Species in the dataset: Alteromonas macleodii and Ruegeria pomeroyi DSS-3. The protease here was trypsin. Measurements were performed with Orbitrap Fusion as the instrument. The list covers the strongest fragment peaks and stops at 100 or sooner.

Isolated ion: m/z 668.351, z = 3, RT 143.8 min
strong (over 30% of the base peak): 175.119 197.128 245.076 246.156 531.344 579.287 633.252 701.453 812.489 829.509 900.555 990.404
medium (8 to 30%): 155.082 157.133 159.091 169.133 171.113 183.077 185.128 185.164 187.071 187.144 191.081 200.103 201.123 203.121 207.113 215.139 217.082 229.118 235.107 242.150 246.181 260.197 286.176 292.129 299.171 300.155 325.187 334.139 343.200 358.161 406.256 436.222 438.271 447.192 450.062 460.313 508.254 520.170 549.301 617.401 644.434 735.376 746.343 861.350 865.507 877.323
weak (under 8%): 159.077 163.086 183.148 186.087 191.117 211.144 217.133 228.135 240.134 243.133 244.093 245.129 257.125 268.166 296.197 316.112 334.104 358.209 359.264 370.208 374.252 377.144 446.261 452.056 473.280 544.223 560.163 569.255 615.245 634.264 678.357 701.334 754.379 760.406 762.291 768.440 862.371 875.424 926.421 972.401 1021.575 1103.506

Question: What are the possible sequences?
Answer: IDAM[Oxidation]GEIDEIAQGLATIVK
Confidence: near certain, 99%

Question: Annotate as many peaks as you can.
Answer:
a2 201.123
b2 229.118
internal GLA 242.150
y2 246.181
internal AQG 257.125
internal LAT-18 268.166
internal LAT 286.176
internal QGL 299.171
b3 300.155
internal DAM[Oxidation] 334.104
internal EID 358.161
y3 359.264
internal IAQG 370.208
y8-18^2 406.256
b4 447.192
y4 460.313
y5 531.344
b6-64 569.255
b6-18 615.245
b6 633.252
y6 644.434
y7 701.453
b7 746.343
y8-17 812.489
y8 829.509
y9 900.555
b9-18 972.401
b9 990.404
b10 1103.506

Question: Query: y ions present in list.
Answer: y2, y3, y4, y5, y6, y7, y8 and y9.